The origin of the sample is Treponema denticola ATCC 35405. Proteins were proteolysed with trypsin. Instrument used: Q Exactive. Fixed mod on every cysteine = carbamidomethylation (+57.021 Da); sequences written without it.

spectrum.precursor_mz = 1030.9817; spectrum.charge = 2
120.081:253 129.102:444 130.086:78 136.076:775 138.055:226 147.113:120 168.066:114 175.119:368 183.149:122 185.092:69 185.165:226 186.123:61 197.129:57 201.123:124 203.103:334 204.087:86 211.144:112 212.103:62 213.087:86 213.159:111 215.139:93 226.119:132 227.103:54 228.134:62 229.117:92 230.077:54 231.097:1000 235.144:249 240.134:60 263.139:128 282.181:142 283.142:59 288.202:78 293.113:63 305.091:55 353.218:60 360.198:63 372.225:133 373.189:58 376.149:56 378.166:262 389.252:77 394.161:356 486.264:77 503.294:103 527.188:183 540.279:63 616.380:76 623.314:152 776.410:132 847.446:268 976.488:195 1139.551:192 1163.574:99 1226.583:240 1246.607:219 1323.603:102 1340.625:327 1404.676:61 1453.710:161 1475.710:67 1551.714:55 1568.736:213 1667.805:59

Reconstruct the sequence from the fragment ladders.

At charge 2+, a precursor m/z of 1030.9817 gives a neutral mass of 2059.949 Da.

The y ladder begins at 19.018 (water plus a proton) and is read from the C-terminus:
y1 175.119: +156.101 = R
y2 288.202: +113.083 = L/I
y3 389.252: +101.050 = T
y4 503.294: +114.042 = N
y5 616.380: +113.086 = L/I
y6 776.410: +160.030 = C(+57.02)
y7 847.446: +71.036 = A
y8 976.488: +129.042 = E
y9 1139.551: +163.063 = Y
y10 1226.583: +87.032 = S
y11 1340.625: +114.042 = N
y12 1453.710: +113.085 = L/I
y13 1568.736: +115.026 = D
y14 1667.805: +99.069 = V
Gap from the last y ion to MH+: 393.15 = a gap that this step does not resolve

b series, N-terminal end first, starting from the mass of a proton (1.007):
b2 231.097: +230.090 = a gap that may be E + T, or M + V (this step gives no order)
b3 394.161: +163.064 = Y

Together the steps give <230.090>YVDLNSYEACLNTLR, with each open stretch written as its mass. L = Leu or Ile.

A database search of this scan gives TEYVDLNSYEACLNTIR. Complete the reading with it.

230.090 Da is TE, whose residues add up to 230.090.
Calculated mass 2059.952 Da; observed 2059.949 Da.

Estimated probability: 99%
Fragment matches: Y immonium at 136.076 | y1 at 175.119 | internal TI-H2O at 197.129 | internal DL-CO at 201.123 | a2 at 203.103 | b2-H2O at 213.087 | internal TI at 215.139 | internal LN at 228.134 | internal DL at 229.117 | b2 at 231.097 | internal YV-CO at 235.144 | internal YV at 263.139 | y2 at 288.202 | internal EY at 293.113 | y3-NH3 at 372.225 | b3-H2O at 376.149 | internal YVD at 378.166 | y3 at 389.252 | b3 at 394.161 | y4-NH3 at 486.264 | y4 at 503.294 | y5 at 616.380 | y6 at 776.410 | y7 at 847.446 | y8 at 976.488 | y9 at 1139.551 | y10 at 1226.583 | y11-NH3 at 1323.603 | y11 at 1340.625 | y12 at 1453.710 | y13-NH3 at 1551.714 | y13 at 1568.736 | y14 at 1667.805